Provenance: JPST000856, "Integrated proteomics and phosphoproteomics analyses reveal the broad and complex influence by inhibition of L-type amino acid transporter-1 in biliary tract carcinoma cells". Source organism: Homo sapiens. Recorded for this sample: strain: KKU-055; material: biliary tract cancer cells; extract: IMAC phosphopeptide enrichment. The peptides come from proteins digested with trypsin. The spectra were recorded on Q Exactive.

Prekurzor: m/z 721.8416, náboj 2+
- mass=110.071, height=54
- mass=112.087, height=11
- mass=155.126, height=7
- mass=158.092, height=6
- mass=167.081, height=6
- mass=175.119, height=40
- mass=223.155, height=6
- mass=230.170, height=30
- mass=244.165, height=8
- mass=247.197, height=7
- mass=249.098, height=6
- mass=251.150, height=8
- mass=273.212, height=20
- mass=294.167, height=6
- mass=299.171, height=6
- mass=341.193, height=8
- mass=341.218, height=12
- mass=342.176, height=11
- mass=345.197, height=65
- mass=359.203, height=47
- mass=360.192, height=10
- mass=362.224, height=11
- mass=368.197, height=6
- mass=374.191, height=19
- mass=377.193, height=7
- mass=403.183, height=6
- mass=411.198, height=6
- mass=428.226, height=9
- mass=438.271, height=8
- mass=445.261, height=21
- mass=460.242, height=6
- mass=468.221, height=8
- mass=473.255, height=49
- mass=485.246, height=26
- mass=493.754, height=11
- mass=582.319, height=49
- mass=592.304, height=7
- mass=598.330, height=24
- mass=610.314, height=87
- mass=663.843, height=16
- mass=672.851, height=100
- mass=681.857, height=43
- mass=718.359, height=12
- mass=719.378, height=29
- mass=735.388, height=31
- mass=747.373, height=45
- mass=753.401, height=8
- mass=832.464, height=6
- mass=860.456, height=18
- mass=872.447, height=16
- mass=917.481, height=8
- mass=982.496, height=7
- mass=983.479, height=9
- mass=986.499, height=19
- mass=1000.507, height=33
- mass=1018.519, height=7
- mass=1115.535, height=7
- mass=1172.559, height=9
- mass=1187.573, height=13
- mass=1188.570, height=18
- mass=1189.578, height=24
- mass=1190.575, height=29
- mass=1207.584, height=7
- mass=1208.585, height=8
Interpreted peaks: p-H3PO4^2+ at 672.851, b3 at 610.314, b1 at 345.197, imm. H at 110.071, b2 at 473.255, a3 at 582.319, y3 at 359.203, b4 at 747.373, y1 at 175.119, y9-H3PO4 at 1000.507, y7-H3PO4 at 735.388, tag ion at 230.170, a4 at 719.378, y5-H3PO4 at 485.246, y6-H3PO4 at 598.330, a2 at 445.261, b7-H3PO4 at 986.499, b5 at 860.456, y8-H3PO4 at 872.447, b7-H3PO4^2+ at 493.754, y3-NH3 at 342.176, imm. R-NH3 at 112.087, y4-H3PO4 at 428.226, b6 at 917.481, y3-H2O at 341.193, int(HL) at 251.150, b3-H2O at 592.304, int(HL-CO) at 223.155, a5 at 832.464, y7-H3PO4^2+ at 368.197, y1-NH3 at 158.092, int(QHH) at 403.183
Top hit: (tmt)-DQHHLGS(ph)PSR (99%)
Formula: C54[13C]4H93N19[15N]O21P; Calculated monoisotopic mass: 1441.6666 Da; Matched intensity: 71%; Source protein: Bromodomain-containing protein 9 (BRD9, Q9H8M2)